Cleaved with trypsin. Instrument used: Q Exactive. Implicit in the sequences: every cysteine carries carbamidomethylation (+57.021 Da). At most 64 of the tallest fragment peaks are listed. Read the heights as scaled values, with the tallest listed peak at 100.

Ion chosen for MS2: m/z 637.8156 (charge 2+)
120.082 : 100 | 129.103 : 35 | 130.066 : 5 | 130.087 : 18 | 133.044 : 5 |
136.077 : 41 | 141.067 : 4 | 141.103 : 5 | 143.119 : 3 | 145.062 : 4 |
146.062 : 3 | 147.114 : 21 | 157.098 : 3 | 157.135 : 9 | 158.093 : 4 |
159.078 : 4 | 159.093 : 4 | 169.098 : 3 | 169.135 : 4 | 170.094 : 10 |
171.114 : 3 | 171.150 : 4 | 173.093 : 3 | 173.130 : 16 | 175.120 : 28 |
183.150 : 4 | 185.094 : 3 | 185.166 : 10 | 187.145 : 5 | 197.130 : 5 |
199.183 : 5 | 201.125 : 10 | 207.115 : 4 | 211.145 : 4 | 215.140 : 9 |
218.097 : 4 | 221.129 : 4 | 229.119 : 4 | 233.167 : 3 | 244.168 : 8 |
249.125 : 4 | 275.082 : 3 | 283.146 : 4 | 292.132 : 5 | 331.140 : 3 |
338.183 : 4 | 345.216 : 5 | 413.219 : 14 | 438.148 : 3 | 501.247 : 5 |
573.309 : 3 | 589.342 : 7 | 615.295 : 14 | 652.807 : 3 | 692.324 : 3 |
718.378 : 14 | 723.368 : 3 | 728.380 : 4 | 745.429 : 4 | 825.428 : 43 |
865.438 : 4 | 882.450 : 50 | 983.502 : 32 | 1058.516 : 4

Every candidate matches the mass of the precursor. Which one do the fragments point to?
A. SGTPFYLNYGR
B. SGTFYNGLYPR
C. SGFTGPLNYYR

C fits best. The matched b and y ions number 2 for A, 3 for B and 11 for C.

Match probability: 0.99
Interpreted peaks: 175.120 is y1+ | 338.183 is y2+ | 501.247 is y3+ | 615.295 is y4+ | 728.380 is y5+ | 825.428 is y6+ | 413.219 is y6++ | 882.450 is y7+ | 983.502 is y8+ | 145.062 is b2+ | 292.132 is b3+ | 158.093 is y1-NH3+ | 865.438 is y7-NH3+ | 141.067 is int. TG-H2O | 159.078 is int. TG | 183.150 is int. PL-CO | 211.145 is int. PL | 221.129 is int. FT-CO | 249.125 is int. FT | 120.082 is imm(F) | 136.077 is imm(Y)